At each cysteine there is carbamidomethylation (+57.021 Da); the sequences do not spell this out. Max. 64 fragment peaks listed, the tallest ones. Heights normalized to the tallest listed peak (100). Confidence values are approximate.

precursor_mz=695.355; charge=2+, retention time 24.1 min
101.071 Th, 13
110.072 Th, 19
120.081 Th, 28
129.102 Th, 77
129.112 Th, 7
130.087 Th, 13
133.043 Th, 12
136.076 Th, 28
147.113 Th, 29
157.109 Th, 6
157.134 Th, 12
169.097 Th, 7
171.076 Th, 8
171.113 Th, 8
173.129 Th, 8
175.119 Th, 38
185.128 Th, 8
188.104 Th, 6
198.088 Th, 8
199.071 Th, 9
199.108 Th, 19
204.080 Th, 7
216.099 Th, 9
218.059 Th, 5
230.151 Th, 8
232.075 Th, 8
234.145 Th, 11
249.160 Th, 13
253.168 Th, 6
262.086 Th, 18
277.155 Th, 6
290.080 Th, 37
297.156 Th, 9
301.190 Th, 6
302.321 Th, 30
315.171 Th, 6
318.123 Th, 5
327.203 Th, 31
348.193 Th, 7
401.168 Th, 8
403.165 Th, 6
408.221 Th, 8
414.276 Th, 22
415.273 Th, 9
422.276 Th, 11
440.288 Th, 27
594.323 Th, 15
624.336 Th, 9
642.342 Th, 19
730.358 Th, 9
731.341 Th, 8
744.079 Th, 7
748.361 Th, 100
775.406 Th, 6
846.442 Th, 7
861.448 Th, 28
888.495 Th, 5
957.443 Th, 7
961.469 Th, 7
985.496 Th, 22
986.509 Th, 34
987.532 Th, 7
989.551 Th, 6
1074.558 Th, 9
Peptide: SDPTKLPGGENFK
ID confidence: 99%
Mods: none | Chemical formula: C61H96N16O21 | Monoisotopic mass: 1388.6936 Da | Backbone bonds with an ion: 6 of 12 | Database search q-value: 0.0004 | Precursor neutral mass: 1388.695 Da | Stretches of unproven order: S1-D2, P3-T4, P7-E10, N11-F12
Assigned peaks: y7 (748.361), y1-18 (129.102), internal-PTK (327.203), y1 (147.113), immonium F (120.081), y8 (861.448), internal-PTKL (440.288), b6 (642.342), y11^2 (594.323), y1-17 (130.087), y7-18 (730.358), b6-18 (624.336), b4 (401.168), y3 (408.221), y7-17 (731.341), y9 (989.551), y2-17 (277.155)

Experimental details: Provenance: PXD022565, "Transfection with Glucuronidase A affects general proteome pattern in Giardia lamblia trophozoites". Source organism: Giardia duodenalis assemblage B. The sample: strain: WBC6; material: trophozoites; genotype: wild type (untransfected); medium: modified TYI-S-33. Proteolytic enzyme: trypsin. Precursors were fragmented using HCD; instrument: Q Exactive HF.